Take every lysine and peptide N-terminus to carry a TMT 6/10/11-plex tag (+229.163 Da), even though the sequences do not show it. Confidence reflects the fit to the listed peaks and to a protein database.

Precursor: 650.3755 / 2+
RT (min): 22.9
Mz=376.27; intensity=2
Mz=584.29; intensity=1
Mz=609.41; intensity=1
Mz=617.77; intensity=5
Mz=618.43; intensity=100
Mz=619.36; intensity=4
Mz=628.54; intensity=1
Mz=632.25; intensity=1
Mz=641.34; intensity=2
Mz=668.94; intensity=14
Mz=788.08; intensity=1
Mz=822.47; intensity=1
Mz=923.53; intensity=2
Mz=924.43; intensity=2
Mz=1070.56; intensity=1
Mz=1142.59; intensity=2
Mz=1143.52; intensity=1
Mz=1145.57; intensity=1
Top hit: M(ox)TAVFEK (high, 90%)
Modifications: oxidation on M1 | Elemental formula: C53[13C]8H100N10[15N]2O16S | Precursor mass error: +4.2 ppm | Matched intensity: 3% | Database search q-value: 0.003 | Order not fixed by the main ion series: M1-E6
Fragment assignments: 376.27 y1, 924.43 b6

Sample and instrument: The sample derives from Homo sapiens. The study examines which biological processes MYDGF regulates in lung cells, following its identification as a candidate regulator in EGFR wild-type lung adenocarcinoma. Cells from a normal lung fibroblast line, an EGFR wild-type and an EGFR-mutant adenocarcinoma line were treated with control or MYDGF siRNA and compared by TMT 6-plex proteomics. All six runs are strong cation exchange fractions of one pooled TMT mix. Enzyme used for proteolysis: trypsin. Instrument: Orbitrap Fusion Lumos (fragmentation by CID). Fragment m/z values are accurate only to about 0.5.